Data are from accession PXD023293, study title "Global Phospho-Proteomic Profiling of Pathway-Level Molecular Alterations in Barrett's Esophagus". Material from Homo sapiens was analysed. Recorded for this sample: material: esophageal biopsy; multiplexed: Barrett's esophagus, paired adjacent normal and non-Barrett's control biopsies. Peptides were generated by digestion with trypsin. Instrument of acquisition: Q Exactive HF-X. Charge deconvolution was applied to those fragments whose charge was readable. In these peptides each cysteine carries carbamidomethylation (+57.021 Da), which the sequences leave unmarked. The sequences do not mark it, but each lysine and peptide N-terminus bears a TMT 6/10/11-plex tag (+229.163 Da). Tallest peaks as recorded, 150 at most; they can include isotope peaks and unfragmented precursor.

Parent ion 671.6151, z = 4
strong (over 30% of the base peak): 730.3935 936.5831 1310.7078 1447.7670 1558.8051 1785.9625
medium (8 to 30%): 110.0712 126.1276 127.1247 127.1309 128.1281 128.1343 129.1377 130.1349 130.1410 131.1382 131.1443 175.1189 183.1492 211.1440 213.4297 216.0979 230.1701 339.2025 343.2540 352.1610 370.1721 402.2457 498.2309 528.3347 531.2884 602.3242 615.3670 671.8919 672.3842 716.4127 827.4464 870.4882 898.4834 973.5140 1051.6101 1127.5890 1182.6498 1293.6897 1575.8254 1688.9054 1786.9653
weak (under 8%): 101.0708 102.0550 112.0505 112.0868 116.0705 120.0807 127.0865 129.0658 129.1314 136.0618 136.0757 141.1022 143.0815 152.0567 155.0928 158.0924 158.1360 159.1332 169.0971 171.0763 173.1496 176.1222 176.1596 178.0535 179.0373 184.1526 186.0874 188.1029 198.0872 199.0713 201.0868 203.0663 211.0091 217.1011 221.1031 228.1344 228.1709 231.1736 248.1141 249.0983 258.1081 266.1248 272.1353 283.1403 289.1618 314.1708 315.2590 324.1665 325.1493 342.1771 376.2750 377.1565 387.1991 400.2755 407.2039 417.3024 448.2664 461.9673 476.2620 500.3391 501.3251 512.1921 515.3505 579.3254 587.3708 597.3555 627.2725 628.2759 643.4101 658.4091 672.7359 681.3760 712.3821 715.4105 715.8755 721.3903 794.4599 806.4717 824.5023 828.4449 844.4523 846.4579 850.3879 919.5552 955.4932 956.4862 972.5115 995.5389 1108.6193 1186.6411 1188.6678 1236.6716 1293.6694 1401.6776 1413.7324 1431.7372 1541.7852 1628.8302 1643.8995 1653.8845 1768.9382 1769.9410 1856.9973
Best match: LGQSDPAPLQHQMDIYQKR
Match probability: 99%
Formula: C112[13C]8H193N31[15N]2O34S | Error: -0.2 ppm | Matched intensity: 70% | Bond coverage: 15 of 18 | From protein: Transketolase (TKT, P29401) | Protein's organism: Homo sapiens | Residues the ladder does not order: I15-K18
Marked peaks:
y1	175.1189
y5	936.5831
y6	1051.6101
y7	1182.6498
y8	1310.7078
y9	1447.7670
y10	1575.8254
y11	1688.9054
y12	1785.9625
y13	1856.9973
b1	343.2540
b2	400.2755
b3	528.3347
b4	615.3670
b5	730.3935
b6	827.4464
b7	898.4834
b8	995.5389
b9	1108.6193
b10	1236.6716
y1-NH3	158.0924
y2-NH3	515.3505
y3-NH3	643.4101
y4-NH3	806.4717
y5-NH3	919.5552
y8-NH3	1293.6897
y9-NH3²⁺	715.8755
y10-NH3	1558.8051
y12-NH3	1768.9382
b4-H2O	597.3555
b5-H2O	712.3821
a1	315.2590
a3	500.3391
a4	587.3708
a7	870.4882
int. PA-CO	141.1022
int. PA	169.0971
int. PL-CO	183.1492
int. GQ	186.0874
int. QS-CO	188.1029
int. QS-H2O	198.0872
int. SD	203.0663
int. PL	211.1440
int. QS	216.0979
int. QH	266.1248
int. PLQ	339.2025
int. PLQH	476.2620
int. HQMD	512.1921
imm. Q	101.0708
imm. H	110.0712
imm. R-NH3	112.0868
imm. Y	136.0757
tag ion	230.1701
reporter	126.1276
reporter	127.1247
reporter	127.1309
reporter	128.1281
reporter	128.1343
reporter	129.1314
reporter	129.1377
reporter	130.1349
reporter	130.1410
reporter	131.1382
reporter	131.1443
y1 M+1	176.1222
int. PL-CO M+1	184.1526
int. QS M+1	217.1011
tag ion M+1	231.1736
b6 M+1	828.4449
y12-NH3 M+1	1769.9410
y12 M+1	1786.9653